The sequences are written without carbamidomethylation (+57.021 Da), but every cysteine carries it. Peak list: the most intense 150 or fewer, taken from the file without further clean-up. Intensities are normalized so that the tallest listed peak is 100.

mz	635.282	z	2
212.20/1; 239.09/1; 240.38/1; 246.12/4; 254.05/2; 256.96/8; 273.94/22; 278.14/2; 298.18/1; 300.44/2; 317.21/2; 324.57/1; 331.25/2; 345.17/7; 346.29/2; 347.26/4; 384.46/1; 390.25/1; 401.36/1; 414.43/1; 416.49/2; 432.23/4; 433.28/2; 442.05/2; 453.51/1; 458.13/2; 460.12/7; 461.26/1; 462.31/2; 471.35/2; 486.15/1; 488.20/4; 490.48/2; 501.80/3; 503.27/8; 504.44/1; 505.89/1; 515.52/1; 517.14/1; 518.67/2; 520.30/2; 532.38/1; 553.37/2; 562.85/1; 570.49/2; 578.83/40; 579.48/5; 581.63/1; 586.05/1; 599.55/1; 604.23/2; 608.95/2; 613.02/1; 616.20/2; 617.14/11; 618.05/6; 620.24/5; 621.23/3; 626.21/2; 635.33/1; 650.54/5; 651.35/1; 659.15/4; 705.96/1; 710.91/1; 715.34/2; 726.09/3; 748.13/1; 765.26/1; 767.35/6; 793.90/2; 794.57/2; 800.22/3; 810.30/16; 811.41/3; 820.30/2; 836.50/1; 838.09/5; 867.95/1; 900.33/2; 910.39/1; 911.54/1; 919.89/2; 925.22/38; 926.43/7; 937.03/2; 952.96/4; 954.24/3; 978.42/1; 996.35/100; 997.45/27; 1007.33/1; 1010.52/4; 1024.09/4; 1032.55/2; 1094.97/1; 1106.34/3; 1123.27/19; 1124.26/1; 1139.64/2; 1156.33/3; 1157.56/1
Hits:
- ICADCFADAVK [0.99]
PTMs: only the fixed ones
Molecular formula: C53H84N14O18S2
Theoretical neutral mass: 1268.5529 Da
Intensity explained: 63%
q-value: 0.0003
Fragment matches: 273.94 b2, 345.17 b3, 460.12 b4, 461.26 b4 iso1, 503.27 y5, 504.44 y5 iso1, 578.83 y10++, 620.24 b5, 621.23 b5 iso1, 767.35 b6, 810.30 y7, 811.41 y7 iso1, 838.09 b7, 925.22 y8, 996.35 y9, 997.45 y9 iso1, 1123.27 b10, 1124.26 b10 iso1, 1156.33 y10

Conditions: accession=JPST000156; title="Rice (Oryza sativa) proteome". organism=Oryza sativa. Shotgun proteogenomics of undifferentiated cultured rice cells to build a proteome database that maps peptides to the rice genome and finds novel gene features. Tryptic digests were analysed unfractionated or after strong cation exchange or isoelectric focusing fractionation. Sample conditions: material: undifferentiated cultured cells; extract: tryptic digest; fraction: IEF fraction 1. Cleaved with trypsin. MS instrument: LTQ Orbitrap. Fragment tolerance: 0.5 m/z.